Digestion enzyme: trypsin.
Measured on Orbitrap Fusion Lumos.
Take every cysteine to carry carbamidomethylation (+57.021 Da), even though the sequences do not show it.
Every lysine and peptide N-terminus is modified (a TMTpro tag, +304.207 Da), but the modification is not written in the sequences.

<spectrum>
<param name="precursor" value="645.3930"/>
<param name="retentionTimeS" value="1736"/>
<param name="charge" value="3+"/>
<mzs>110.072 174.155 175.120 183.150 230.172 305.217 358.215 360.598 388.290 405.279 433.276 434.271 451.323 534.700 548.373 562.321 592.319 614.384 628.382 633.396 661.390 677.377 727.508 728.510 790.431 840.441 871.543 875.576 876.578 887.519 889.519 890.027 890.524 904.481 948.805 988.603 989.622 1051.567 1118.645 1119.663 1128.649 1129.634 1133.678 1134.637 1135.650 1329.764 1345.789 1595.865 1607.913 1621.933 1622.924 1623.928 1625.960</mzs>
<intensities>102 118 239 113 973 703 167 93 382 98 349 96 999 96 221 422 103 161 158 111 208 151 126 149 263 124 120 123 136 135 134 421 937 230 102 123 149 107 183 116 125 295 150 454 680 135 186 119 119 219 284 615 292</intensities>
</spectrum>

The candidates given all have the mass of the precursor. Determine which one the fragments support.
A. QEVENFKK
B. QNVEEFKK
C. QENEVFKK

QEVENFKK, listed as A.

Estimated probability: 0.99
Peak identities:
451.323  y_1
433.276  b_1
562.321  b_2
661.390  b_3
790.431  b_4
904.481  b_5
405.279  a_1
633.396  a_3
305.217  intact tag